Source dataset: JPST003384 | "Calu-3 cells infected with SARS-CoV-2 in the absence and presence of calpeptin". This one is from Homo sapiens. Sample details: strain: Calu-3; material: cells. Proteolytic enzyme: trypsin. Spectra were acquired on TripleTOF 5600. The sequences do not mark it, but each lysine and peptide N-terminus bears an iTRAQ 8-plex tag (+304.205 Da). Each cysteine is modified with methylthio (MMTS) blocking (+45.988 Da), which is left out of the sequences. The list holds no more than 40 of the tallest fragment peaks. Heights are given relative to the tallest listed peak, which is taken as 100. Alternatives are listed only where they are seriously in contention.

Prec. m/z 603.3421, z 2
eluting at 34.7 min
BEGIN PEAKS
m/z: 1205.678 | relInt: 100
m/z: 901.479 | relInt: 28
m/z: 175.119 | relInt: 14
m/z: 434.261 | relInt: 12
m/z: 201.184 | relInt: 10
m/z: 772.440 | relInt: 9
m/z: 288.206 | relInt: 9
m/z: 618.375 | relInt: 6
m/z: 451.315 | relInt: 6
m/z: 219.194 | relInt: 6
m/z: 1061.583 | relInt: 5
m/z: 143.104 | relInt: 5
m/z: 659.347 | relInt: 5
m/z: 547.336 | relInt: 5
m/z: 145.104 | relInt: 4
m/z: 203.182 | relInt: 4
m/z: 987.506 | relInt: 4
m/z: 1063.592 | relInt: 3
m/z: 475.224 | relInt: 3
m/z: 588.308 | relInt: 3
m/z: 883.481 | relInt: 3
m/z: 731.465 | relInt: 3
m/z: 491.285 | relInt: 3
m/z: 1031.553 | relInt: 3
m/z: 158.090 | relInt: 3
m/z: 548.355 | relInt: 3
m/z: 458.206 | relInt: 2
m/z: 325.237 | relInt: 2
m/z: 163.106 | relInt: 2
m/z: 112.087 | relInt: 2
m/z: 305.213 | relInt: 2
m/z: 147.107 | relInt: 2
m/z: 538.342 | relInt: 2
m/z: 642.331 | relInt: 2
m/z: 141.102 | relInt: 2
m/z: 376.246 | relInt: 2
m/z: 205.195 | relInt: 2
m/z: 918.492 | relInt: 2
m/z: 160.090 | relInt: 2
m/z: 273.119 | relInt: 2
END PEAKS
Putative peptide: ELALGQDR (prob. 0.99)
PTMs: only the fixed ones
Molecular formula: C44[13C]7H88N15[15N]O17
Precursor mass error: -1.8 ppm
Cleavages seen: 5 of 7
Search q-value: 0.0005
Measured neutral mass: 1204.670 Da
Order not fixed by the main ion series: G5-D7
Fragment matches:
  112.09 imm(R-17)
  158.09 y1-17
  175.12 y1
  273.12 y2-17
  305.21 cleaved tag
  434.26 b1
  458.21 y4-17
  475.22 y4
  547.34 b2
  588.31 y5
  618.38 b3
  642.33 y6-17
  659.35 y6
  731.47 b4
  772.44 y7
  1031.55 b7
  1205.68 p